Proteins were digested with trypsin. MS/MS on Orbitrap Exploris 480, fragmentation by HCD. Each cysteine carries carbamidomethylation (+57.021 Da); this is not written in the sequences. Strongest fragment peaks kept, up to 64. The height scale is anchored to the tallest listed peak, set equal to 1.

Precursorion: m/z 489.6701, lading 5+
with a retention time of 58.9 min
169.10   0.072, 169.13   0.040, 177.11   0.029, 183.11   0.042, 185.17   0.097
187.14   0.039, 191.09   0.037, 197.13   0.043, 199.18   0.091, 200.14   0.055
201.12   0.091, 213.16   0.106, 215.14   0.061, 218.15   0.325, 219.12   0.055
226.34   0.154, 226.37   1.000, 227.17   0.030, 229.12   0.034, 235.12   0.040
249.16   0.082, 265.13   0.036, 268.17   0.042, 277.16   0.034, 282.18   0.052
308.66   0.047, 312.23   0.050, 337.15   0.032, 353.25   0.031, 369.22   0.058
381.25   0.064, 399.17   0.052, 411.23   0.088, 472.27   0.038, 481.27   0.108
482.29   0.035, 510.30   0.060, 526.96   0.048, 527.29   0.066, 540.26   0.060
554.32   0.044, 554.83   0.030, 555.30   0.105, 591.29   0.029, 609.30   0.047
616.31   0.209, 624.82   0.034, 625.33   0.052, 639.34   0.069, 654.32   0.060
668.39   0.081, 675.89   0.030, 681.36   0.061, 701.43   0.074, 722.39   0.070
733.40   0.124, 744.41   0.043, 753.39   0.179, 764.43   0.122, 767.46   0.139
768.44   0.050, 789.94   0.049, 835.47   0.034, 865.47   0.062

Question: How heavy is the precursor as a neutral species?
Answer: Neutral mass = 5 × (m/z − 1.00728) = 2443.314 Da.

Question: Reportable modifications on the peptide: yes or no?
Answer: No reportable modification.

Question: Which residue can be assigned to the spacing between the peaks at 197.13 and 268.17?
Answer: Observed 71.04, residue mass 71.04, matched to alanine (A).

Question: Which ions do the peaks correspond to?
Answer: [(218.15, "y2"), (616.31, "y5"), (308.66, "y5^2"), (744.41, "y6"), (554.32, "y9^2"), (675.89, "y11^2"), (733.40, "y12^2"), (789.94, "y13^2"), (526.96, "y13^3"), (197.13, "b2"), (268.17, "b3"), (381.25, "b4"), (510.30, "b5"), (639.34, "b6"), (753.39, "b7"), (200.14, "y2-H2O"), (201.12, "y2-NH3"), (169.13, "a2"), (353.25, "a4"), (282.18, "internal PAI"), (399.17, "internal PWD"), (411.23, "internal PAIE"), (540.26, "internal PAIEE"), (654.32, "internal PAIEEN"), (527.29, "y13^3 isotope")]

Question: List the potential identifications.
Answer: VPAIEENLLDDKHLLKPWDAK (confidence 99%)

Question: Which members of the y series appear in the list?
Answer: y2, y5, y6, y9, y11, y12 and y13.

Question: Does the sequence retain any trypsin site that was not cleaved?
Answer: 1; cleavage was missed after K12.

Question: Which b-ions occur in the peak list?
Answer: b2, b3, b4, b5, b6 and b7.

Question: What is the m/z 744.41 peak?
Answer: m/z 744.41 is labelled y6, which refers to the last 6 residues (KPWDAK), charge 1+.